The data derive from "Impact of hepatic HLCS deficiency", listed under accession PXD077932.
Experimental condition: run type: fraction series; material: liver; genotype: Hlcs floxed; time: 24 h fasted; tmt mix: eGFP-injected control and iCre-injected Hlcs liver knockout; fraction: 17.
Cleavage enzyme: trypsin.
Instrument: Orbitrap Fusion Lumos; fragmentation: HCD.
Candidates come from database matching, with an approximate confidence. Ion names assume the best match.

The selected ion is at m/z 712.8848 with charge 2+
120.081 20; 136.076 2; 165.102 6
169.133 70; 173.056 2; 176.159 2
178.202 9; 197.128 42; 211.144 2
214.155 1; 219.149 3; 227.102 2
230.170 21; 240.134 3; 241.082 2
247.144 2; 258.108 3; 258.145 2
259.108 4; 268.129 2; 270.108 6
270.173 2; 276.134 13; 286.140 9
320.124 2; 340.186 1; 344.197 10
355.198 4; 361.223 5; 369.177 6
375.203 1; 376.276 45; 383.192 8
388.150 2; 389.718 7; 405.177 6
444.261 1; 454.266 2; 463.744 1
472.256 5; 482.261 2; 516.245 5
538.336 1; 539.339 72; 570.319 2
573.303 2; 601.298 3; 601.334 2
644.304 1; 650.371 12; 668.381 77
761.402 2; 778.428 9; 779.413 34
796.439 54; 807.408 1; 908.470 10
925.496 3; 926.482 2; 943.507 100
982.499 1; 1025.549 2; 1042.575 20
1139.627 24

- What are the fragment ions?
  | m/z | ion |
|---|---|
| 120.081 | imm(F) |
| 136.076 | imm(Y) |
| 169.133 | internal PV-CO |
| 173.056 | b2 |
| 197.128 | internal PV |
| 211.144 | internal IP |
| 219.149 | internal VF-CO |
| 230.170 | tag ion |
| 247.144 | internal VF |
| 258.108 | internal QE |
| 258.145 | a3 |
| 268.129 | b3-H2O |
| 276.134 | internal FQ |
| 286.140 | b3 |
| 344.197 | internal PVF |
| 355.198 | a4 |
| 375.203 | internal VFQ |
| 376.276 | y1 |
| 383.192 | b4 |
| 405.177 | internal FQE |
| 454.266 | a5 |
| 463.744 | y5-NH3 2+ |
| 472.256 | y5 2+ |
| 482.261 | b5 |
| 539.339 | y2 |
| 570.319 | y7 2+ |
| 601.298 | internal PVFQE |
| 650.371 | y3-H2O |
| 668.381 | y3 |
| 778.428 | y4-H2O |
| 779.413 | y4-NH3 |
| 796.439 | y4 |
| 925.496 | y5-H2O |
| 926.482 | y5-NH3 |
| 943.507 | y5 |
| 1025.549 | y6-NH3 |
| 1042.575 | y6 |
| 1139.627 | y7 |

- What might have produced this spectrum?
  GDIPVFQEYK[TMT6plex]
Confidence: 99%